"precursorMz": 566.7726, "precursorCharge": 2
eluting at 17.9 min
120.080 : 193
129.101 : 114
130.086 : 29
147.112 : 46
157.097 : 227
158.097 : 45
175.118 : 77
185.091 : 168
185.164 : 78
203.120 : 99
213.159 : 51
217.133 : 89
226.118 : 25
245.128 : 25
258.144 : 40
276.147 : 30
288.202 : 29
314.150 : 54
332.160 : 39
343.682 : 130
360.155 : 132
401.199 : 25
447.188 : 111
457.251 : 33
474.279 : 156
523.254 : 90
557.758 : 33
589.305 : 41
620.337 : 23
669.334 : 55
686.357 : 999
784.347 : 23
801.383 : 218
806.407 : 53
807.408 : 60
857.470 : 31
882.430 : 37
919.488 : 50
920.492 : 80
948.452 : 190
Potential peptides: {"SPFDPDNK(+57.02)R": 0.75, "another sequence or form": 0.25}
Ion assignments:
  120.08 imm F
  157.10 a2
  175.12 y1
  185.09 b2
  217.13 internal-PF-CO
  245.13 internal-PF
  314.15 b3-H2O
  332.16 b3
  343.68 y5++
  360.16 internal-PFD
  401.20 y6++
  447.19 b4
  457.25 y3-NH3
  474.28 y3
  523.25 y8++
  589.31 y4
  669.33 y5-NH3
  686.36 y5
  801.38 y6
  948.45 y7

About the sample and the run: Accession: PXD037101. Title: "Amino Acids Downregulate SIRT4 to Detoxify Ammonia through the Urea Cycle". The sample analysed here came from Mus musculus. The sample: material: liver; extract: carbamyl-lysine peptide immunoenrichment. Proteolytic enzyme: trypsin. Instrument: Orbitrap Fusion Lumos, HCD.